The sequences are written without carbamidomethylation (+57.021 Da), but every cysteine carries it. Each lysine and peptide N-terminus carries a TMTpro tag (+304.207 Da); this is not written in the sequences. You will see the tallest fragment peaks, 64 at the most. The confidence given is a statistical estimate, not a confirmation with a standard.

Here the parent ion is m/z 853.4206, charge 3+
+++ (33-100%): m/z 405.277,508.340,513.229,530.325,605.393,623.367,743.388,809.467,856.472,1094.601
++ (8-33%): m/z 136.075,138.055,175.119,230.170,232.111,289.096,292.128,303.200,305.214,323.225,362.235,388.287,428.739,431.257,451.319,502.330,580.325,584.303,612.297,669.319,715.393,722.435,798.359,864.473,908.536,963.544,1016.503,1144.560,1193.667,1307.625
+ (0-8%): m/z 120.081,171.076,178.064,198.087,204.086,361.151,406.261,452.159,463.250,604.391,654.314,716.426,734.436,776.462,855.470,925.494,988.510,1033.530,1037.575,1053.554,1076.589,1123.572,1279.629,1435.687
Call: no peptide assigned
Observed mass: 2557.240 Da

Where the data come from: Organism: Homo sapiens. Protein digestion was performed with trypsin. Acquisition: HCD on Orbitrap Exploris 480.